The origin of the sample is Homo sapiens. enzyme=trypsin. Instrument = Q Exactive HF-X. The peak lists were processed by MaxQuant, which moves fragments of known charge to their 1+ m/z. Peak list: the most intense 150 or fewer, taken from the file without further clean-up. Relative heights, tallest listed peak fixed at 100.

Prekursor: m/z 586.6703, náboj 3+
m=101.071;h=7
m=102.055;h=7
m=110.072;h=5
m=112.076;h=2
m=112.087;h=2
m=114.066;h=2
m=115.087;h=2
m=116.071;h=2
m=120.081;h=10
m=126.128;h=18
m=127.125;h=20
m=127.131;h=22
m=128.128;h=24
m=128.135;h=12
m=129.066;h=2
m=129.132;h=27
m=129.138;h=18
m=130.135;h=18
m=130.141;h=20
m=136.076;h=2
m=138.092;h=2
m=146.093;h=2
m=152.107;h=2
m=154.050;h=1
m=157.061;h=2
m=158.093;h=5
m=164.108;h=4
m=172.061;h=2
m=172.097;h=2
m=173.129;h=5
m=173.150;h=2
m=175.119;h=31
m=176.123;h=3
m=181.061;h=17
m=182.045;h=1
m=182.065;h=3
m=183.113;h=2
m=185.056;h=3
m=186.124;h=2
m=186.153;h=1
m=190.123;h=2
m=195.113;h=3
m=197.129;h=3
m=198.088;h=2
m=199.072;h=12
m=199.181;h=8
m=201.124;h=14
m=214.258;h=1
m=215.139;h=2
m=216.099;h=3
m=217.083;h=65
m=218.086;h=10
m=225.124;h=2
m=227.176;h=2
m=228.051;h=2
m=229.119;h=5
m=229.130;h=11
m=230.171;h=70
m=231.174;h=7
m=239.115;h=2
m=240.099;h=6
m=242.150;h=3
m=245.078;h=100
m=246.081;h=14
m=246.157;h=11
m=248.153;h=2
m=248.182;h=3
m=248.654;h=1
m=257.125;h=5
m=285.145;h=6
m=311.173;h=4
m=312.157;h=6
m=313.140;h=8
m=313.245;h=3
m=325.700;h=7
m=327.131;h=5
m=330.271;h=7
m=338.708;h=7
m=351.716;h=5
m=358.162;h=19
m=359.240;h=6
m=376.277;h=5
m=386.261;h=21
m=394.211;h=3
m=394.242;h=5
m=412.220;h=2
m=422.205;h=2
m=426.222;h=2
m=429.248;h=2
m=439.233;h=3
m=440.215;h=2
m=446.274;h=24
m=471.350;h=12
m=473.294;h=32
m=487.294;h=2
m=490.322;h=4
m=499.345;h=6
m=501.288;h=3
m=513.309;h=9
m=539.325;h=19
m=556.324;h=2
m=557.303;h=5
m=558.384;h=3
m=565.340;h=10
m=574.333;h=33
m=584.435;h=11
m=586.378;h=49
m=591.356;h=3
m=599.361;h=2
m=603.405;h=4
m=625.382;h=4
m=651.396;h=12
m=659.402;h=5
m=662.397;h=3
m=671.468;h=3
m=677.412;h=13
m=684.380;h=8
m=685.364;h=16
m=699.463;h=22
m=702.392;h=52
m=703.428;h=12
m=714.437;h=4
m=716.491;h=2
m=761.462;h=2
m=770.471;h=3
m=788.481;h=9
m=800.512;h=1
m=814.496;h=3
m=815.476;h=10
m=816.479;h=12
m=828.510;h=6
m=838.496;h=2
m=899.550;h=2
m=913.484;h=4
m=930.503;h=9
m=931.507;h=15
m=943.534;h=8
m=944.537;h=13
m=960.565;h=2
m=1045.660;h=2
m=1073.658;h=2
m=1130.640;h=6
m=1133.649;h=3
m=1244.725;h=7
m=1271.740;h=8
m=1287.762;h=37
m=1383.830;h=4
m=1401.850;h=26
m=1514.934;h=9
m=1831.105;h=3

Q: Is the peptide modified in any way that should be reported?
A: Yes: a TMT 6/10/11-plex tag on K5.

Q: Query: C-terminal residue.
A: It is arginine (R).

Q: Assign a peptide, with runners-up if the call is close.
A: DELLK(+229.16)DLQQSIAR
Confidence: very high, 99%
Lower-ranked matches: none close

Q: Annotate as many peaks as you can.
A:
175.119,y1
246.157,y2
359.240,y3
446.274,y4
574.333,y5
702.392,y6
815.476,y7
930.503,y8
1287.762,y9
245.078,b2
358.162,b3
828.510,b5
943.534,b6
158.093,y1-NH3
229.130,y2-NH3
429.248,y4-NH3
556.324,y5-H2O
557.303,y5-NH3
684.380,y6-H2O
685.364,y6-NH3
913.484,y8-NH3
1383.830,y10-NH3
217.083,a2
800.512,a5
173.129,internal-SI-CO
183.113,internal-SI-H2O
198.088,internal-QS-H2O
199.181,internal-LL-CO
201.124,internal-SI
216.099,internal-QS
227.176,internal-LL
229.119,internal-DL
242.150,internal-LQ
257.125,internal-QQ
471.350,internal-LK(+229.16)
473.294,internal-K(+229.16)D
584.435,internal-LLK(+229.16)
586.378,internal-LK(+229.16)D
699.463,internal-LLK(+229.16)D
714.437,internal-K(+229.16)DLQ
101.071,imm. Q
102.055,imm. E
112.087,imm. R-NH3
230.171,intact tag
126.128,tag reporter
127.125,tag reporter
127.131,tag reporter
128.128,tag reporter
128.135,tag reporter
129.132,tag reporter
129.138,tag reporter
130.135,tag reporter
130.141,tag reporter
176.123,y1+i
218.086,a2+i
231.174,intact tag+i
246.081,b2+i